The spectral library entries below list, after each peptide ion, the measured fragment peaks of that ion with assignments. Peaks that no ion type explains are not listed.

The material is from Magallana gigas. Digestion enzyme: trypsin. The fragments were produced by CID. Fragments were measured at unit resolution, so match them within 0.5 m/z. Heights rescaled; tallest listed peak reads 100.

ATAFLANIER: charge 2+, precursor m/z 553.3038
175.2 [7] [y(1)]
226.1 [5] [b(3)-H2O]
304.3 [24] [y(2)]
363.3 [8] [a(4)]
391.1 [9] [b(4)]
417.3 [15] [y(3)]
467.3 [16] [y(8)++]
486.3 [22] [b(5)-H2O]
504.3 [36] [b(5)]
531.5 [45] [y(4)]
544.5 [61] [parent-H2O++]
575.3 [15] [b(6)]
602.4 [100] [y(5)]
672.5 [7] [b(7)-NH3]
689.4 [4] [b(7)]
715.5 [50] [y(6)]
716.5 [3] [y(6) 13C]
785.4 [11] [b(8)-NH3]
802.4 [14] [b(8)]
862.6 [27] [y(7)]
931.4 [13] [b(9)]
933.6 [21] [y(8)]
Match probability: 0.99

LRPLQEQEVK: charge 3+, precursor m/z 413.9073
246.2 [18] [y(2)]
304.7 [100] [b(5)++]
357.2 [12] [y(3)-H2O]
369.3 [53] [b(6)++]
480.4 [17] [b(4)]
485.8 [35] [y(8)++]
497.8 [37] [b(8)++]
547.4 [38] [b(9)++]
563.8 [18] [y(9)++]
608.4 [13] [b(5)]
632.4 [70] [y(5)]
Match probability: 0.99

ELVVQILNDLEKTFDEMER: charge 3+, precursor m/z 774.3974
564.4 [11] [y(4)]
649.6 [15] [y(10)++]
679.4 [100] [y(5)]
697.9 [13] [b(12)++ or y(11)-H2O++]
748.6 [22] [b(13)++]
764.0 [40] [y(12)++]
812.9 [44] [b(14)-H2O++]
820.5 [40] [y(13)++]
822.0 [19] [b(14)++]
877.0 [64] [y(14)++]
879.7 [14] [b(15)++]
941.1 [39] [y(15)++]
990.5 [21] [y(16)++]
1040.1 [17] [y(17)++]
1074.3 [28] [b(18)++]
Match probability: 0.99

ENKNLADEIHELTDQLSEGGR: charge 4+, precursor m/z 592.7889
244.2 [2] [b(2)]
272.2 [4] [y(3)-NH3]
289.2 [14] [y(3)]
418.3 [16] [y(4)]
487.3 [2] [y(5)-H2O]
505.4 [62] [y(5)]
506.4 [7] [y(5) 13C]
583.1 [3] [b(10)++]
618.4 [12] [y(6)]
622.2 [47] [b(16)+++]
651.3 [27] [b(17)+++]
694.2 [8] [b(18)+++]
704.1 [10] [b(12)++]
754.6 [8] [b(13)++]
812.1 [10] [b(14)++]
867.2 [16] [b(15)-H2O++]
876.2 [100] [b(15)++]
932.5 [13] [b(16)++]
Match probability: 0.99